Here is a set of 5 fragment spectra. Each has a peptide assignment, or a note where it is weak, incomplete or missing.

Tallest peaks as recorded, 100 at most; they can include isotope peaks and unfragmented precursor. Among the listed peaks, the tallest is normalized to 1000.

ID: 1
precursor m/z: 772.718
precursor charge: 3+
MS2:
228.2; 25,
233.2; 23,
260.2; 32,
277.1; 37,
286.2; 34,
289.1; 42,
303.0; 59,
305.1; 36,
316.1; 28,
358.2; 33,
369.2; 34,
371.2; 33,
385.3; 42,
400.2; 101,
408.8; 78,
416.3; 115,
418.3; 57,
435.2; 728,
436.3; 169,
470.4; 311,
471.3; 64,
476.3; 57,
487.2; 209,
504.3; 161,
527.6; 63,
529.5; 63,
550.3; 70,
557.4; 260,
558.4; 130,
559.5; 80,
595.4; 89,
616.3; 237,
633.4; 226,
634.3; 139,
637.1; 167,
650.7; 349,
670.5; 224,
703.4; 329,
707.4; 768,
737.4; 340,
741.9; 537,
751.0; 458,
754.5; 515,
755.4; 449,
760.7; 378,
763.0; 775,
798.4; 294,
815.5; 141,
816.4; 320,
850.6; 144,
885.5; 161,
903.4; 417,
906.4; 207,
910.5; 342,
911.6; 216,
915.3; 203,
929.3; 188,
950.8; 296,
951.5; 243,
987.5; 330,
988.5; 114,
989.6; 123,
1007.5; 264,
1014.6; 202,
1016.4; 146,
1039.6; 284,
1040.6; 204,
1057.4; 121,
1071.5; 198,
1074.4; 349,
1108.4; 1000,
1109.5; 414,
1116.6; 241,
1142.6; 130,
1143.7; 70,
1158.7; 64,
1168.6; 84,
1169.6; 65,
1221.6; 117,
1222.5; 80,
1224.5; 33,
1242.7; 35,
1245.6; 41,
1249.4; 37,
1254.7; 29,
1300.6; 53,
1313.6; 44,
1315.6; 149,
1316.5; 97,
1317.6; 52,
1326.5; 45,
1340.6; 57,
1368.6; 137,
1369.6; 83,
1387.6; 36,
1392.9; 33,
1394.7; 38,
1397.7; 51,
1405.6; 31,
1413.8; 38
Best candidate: (cam)-C(cam)RGQQEIQDQLSLSEALQR
Est. probability: 70%
Alternative assignments: none of these, 30%
Peaks accounted for: y2-NH3 (286.2) | y3 (416.3) | y4 (487.2) | b8++ (529.5) | y5 (616.3) | b10++ (650.7) | y6 (703.4) | b11++ (707.4) | b12-H2O++ or y13-H2O++ (741.9) | y13++ or b12++ (751.0) | y14++ (815.5) | y7 (816.4) | y8-H2O (885.5) | y8 (903.4) | b15++ (915.3) | b7 (929.3) | b16++ (950.8) | b17++ (1007.5) | y9 (1016.4) | b8-H2O (1039.6) | b8-H2O isotope (1040.6) | b8 (1057.4) | b18++ (1071.5) | b10 (1300.6) | y12 (1387.6) | b11 (1413.8)

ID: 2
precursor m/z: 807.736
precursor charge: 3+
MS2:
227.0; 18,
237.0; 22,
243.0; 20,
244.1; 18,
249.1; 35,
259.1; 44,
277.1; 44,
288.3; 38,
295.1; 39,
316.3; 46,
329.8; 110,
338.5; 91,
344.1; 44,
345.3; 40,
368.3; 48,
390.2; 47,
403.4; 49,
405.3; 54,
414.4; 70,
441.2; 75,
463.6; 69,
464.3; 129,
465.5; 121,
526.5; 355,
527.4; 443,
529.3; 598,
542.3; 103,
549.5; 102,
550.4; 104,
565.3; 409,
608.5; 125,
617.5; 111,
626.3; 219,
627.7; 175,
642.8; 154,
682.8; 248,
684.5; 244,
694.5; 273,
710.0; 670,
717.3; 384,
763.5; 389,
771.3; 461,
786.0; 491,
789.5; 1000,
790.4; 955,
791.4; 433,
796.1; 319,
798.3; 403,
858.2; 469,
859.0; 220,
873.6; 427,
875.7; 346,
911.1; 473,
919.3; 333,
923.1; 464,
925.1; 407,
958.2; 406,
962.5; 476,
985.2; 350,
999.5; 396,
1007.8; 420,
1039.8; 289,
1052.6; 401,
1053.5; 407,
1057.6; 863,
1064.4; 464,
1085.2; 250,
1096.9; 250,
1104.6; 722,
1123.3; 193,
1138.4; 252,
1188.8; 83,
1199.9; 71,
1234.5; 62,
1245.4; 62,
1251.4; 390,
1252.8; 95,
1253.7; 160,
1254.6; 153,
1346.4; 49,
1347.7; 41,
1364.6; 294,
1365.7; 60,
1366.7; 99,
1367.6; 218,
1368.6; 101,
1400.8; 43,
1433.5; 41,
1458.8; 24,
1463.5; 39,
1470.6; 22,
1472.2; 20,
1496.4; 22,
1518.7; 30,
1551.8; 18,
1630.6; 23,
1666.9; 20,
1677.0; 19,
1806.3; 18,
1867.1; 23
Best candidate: VFIMDNC(cam)EELIPEYLNFIR(+6)
Est. probability: 75%
Alternative assignments: none of these, 25%
Peaks accounted for: y2-NH3 (277.1) | y3 (441.2) | y8++ (529.3) | b10-H2O++ (617.5) | b10++ (626.3) | y10++ (642.8) | b11++ (682.8) | y12++ (771.3) | b13++ (796.1) | b15-H2O++ (925.1) | y8 (1057.6) | b17++ (1064.4) | b9 (1138.4) | b10-NH3 (1234.5) | b10 (1251.4) | b11-NH3 (1347.7) | b11 (1364.6) | b11 isotope (1365.7)

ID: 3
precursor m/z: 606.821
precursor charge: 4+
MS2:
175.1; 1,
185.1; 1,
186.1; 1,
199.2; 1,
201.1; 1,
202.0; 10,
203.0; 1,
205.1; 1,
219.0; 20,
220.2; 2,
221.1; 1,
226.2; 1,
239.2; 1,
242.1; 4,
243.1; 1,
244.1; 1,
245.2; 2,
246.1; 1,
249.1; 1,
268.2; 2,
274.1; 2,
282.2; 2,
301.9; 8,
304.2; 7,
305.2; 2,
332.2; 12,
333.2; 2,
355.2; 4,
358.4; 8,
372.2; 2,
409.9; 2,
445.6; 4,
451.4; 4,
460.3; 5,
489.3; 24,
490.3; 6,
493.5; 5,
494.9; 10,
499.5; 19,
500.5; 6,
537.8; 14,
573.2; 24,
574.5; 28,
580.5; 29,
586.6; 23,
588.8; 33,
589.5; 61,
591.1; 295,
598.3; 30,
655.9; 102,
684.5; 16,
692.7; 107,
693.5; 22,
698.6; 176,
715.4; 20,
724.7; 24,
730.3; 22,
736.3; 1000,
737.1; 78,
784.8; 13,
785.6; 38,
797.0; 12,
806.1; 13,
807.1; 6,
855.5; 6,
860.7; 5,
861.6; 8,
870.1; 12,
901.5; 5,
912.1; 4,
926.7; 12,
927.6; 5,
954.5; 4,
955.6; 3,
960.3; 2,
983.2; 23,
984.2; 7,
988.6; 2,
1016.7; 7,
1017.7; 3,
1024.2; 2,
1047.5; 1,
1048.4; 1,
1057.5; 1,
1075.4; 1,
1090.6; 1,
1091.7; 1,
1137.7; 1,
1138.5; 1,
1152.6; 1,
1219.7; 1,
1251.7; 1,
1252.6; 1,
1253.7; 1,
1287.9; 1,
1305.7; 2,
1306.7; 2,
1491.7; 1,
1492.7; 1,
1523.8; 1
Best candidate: AM(ox)LQLLQDKDTYSWLLK(cam)ER
Est. probability: 45%
Alternative assignments: AM(ox)LQLLQDKDTYSWLLKE(cam)R, 25%; none of these, 30%
Peaks accounted for (top candidate): y3 (489.3) | y3 isotope (490.3) | b5 (573.2) | y13+++ (580.5) | b10++ (586.6) | y15+++ (655.9) | y16-H2O+++ or y16-NH3+++ (692.7) | y16+++ (698.6) | y5 (715.4) | y17+++ (736.3) | y15++ (983.2)

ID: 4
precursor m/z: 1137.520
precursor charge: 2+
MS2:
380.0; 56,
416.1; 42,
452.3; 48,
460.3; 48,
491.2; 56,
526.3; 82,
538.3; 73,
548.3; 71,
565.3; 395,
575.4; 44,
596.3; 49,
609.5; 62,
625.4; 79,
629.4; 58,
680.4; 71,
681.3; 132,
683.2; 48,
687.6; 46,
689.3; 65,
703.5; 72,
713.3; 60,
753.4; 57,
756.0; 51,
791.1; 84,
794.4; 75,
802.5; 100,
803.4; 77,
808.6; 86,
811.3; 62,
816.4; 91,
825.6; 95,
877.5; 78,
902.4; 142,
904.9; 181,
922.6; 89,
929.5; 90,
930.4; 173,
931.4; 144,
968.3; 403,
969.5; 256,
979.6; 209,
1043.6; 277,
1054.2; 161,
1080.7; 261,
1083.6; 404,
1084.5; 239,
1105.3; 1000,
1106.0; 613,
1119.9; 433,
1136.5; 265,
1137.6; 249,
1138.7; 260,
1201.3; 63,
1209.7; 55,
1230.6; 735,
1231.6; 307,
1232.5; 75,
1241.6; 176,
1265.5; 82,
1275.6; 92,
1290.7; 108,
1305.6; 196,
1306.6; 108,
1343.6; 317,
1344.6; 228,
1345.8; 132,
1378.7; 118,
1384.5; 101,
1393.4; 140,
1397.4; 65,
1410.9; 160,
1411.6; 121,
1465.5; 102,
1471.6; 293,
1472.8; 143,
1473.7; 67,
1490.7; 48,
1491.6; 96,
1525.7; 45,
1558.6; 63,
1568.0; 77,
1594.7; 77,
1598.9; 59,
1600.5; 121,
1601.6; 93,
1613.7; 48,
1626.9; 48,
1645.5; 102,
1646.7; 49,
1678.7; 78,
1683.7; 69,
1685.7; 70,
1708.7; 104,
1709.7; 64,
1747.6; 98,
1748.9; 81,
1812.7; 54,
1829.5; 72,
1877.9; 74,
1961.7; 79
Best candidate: LHFQM(ox)EQIVYC(cam)Q(deam)DQVYR
Est. probability: 75%
Alternative assignments: LHFQM(ox)EQIVYC(cam)QDQVYR picked at isotope +1, 10%; LHFQM(ox)EQ(deam)IVYC(cam)QDQVYR, 5%
Peaks accounted for (top candidate): b4 (526.3) | y4-NH3 (548.3) | y4 (565.3) | y5 (680.4) | b6 (802.5) | a7 (902.4) | b7 (930.4) | b8 (1043.6) | y9 (1231.6) | y9 isotope (1232.5) | b10 (1305.6) | b10 isotope (1306.6) | y10 (1344.6) | b12 (1594.7) | y13 (1748.9)

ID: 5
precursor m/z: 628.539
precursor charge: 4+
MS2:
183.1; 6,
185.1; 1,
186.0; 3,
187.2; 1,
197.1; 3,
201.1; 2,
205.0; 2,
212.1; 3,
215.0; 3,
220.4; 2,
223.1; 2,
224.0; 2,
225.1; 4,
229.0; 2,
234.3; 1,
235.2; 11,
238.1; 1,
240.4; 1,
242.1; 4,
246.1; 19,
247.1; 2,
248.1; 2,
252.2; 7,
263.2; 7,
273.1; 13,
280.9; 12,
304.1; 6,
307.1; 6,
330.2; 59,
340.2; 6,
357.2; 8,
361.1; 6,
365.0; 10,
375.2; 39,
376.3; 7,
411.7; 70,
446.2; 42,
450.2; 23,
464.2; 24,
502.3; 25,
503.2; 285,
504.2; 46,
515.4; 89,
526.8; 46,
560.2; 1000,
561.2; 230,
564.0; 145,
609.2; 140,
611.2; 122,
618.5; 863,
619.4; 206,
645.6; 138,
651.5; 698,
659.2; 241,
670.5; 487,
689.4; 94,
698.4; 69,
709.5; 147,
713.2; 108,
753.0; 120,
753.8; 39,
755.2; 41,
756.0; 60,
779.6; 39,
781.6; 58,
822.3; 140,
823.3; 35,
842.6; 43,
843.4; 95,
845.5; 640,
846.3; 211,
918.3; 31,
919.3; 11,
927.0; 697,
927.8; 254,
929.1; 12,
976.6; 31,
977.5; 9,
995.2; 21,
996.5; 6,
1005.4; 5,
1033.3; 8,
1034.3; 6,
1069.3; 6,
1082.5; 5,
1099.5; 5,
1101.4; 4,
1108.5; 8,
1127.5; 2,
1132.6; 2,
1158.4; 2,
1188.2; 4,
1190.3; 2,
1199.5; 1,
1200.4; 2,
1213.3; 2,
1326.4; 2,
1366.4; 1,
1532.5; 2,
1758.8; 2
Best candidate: N(deam)NYRNAHSATTWSGQYVGGAEAR
Est. probability: 45%
Alternative assignments: NN(deam)YRNAHSATTWSGQYVGGAEAR, 25%; NNYRN(deam)AHSATTWSGQYVGGAEAR, 25%
Peaks accounted for (top candidate): y7++ (330.2) | y3 (375.2) | y3 isotope (376.3) | y8++ (411.7) | y4 (446.2) | b13+++ (502.3) | y5 (503.2) | b9++ or b14-H2O+++ (515.4) | y6 (560.2) | y6 isotope (561.2) | b15+++ (564.0) | y18-H2O+++ or y18-NH3+++ (611.2) | b16+++ (618.5) | b17-H2O+++ or b17-NH3+++ (645.6) | b17+++ (651.5) | y7 (659.2) | b18+++ (670.5) | b19+++ (689.4) | b12++ (709.5) | b20+++ (713.2) | b13++ (753.0) | b14++ (781.6) | y8 (822.3) | y8 isotope (823.3) | a7 (843.4) | b15++ (845.5) | b16++ (927.0) | b17++ (976.6)

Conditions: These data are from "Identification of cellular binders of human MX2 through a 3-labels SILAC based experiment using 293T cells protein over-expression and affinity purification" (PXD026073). The sample was taken from Homo sapiens. The digestion used trypsin. The spectra were recorded on LTQ Orbitrap Velos. Fragment tolerance: 0.5 m/z.